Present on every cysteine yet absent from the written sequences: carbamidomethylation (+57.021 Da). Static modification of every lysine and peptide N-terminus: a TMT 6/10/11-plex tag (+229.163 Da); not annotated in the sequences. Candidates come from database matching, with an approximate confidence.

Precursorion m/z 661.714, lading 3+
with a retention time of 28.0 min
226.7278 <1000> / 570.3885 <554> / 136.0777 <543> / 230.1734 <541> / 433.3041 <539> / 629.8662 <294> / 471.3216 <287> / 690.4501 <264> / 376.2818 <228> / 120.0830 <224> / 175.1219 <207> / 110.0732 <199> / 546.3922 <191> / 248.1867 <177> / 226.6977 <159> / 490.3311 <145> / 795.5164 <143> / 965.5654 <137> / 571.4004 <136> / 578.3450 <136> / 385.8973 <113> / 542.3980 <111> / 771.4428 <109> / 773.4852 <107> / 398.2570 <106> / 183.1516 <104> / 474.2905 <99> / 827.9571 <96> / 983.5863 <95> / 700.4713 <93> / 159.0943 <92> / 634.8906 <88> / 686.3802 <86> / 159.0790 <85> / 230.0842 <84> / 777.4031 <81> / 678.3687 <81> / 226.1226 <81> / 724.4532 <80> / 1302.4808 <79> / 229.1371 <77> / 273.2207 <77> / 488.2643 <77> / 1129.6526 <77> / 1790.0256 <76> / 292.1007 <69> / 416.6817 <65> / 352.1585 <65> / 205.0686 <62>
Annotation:
Y immonium	136.08
int(PGA)	226.12
cleaved tag	230.17
int(M(ox)GS)	292.10
int(TSY)	352.16
y1	376.28
y2	433.30
b2	471.32
a3	542.40
y3	546.39
b3	570.39
b3 isotope	571.40
y5	690.45
b5	724.45
y6-64	773.49
b6	795.52
b8-18	965.57
b8	983.59
Candidate: LQVPGATSYM(ox)GSIGK
Probability correct: 0.99
Runners-up: none found
Modifications: oxidation on M10 | Elemental formula: C82[13C]8H149N19[15N]2O26S | Calculated mass: 1982.0912 Da | Explained intensity: 48% | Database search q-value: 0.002 | Neutral mass: 1982.120 Da | Cleavage: one end was not made by the enzyme | Order not shown by the fragments: L1-Q2, P4-G5, T7-S8, Y9-M10, G11-S12

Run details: The sample comes from Arabidopsis thaliana. For digestion, trypsin was used. Mass spectrometer Q Exactive, fragmentation HCD.